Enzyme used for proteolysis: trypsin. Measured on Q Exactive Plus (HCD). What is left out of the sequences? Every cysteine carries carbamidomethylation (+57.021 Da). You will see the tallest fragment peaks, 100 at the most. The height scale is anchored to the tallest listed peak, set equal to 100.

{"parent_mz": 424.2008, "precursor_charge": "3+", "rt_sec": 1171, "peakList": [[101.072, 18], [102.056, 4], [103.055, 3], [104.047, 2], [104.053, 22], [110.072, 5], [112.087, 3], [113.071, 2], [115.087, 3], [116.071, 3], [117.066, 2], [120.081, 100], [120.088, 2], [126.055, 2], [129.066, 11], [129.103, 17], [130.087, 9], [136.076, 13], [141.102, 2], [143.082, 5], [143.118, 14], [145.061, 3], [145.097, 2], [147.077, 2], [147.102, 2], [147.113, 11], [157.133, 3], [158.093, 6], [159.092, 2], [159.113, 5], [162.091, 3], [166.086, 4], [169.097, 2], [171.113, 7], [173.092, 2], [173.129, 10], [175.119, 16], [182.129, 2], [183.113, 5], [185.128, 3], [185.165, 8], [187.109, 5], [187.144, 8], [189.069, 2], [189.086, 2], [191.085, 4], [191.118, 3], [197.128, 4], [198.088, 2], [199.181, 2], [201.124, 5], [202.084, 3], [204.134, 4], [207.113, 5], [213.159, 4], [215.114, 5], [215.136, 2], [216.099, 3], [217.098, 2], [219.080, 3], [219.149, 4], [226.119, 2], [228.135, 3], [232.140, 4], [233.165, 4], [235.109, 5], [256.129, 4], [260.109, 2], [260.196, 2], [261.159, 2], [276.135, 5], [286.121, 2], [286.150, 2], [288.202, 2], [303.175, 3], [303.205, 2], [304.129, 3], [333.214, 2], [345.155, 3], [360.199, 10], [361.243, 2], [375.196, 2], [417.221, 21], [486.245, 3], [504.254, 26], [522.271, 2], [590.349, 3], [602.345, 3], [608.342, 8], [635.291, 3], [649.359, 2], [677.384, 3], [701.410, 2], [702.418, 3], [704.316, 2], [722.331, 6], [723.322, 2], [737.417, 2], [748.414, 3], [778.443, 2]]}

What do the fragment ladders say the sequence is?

Precursor: m/z 424.2008; charge: 3+; neutral mass: 1269.581 Da.

Reading from the C-terminal end, the y series starts at water plus a proton (19.018):
y1 175.119: +156.101 = R
y2 232.140: +57.021 = G
y3 303.175: +71.035 = A
y4 360.199: +57.024 = G
y5 417.221: +57.022 = G
y6 504.254: +87.033 = S
y7 635.291: +131.037 = M
y8 722.331: +87.040 = S
Step from the final y ion to the whole peptide (MH+): 548.26 = an unassigned stretch

b series, N-terminal end first, starting from the mass of a proton (1.007):
b(n) 129.066: +128.059 = a gap that fits Q, or A + G (order open)
b(n) 276.135: +147.069 = F

Joining the ladders at b 276.135 and y 722.331: 273.13 = a gap that fits C(+57.02) + L/I, or S + W (order open)

These steps get as far as [128.059]F[273.13]SMSGGAGR, leaving the gaps open.

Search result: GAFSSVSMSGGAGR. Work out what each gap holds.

Gap 128.059 -> GA (128.059)
Gap 273.13 -> SSV (273.132)
The whole peptide comes to 1269.577 Da, against 1269.581 measured.

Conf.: firm, 99%
Peak annotations: [(120.081, "immonium F"), (504.254, "y6"), (104.053, "immonium M"), (417.221, "y5"), (101.072, "a2"), (175.119, "y1"), (129.066, "b2"), (360.199, "y4"), (722.331, "y8"), (158.093, "y1-NH3"), (159.113, "internal SV-CO"), (187.109, "internal SV"), (235.109, "internal FS"), (207.113, "internal FS-CO"), (215.114, "y2-NH3"), (276.135, "b3"), (191.085, "internal SM-CO"), (232.140, "y2"), (112.087, "immonium R-NH3"), (486.245, "y6-H2O"), (303.175, "y3"), (145.061, "internal SG"), (202.084, "internal SGG"), (219.080, "internal SM"), (345.155, "b4-H2O"), (635.291, "y7"), (217.098, "internal FS-H2O"), (704.316, "y8-H2O"), (286.150, "y3-NH3"), (169.097, "internal SV-H2O"), (723.322, "y8 13C"), (117.066, "internal SG-CO")]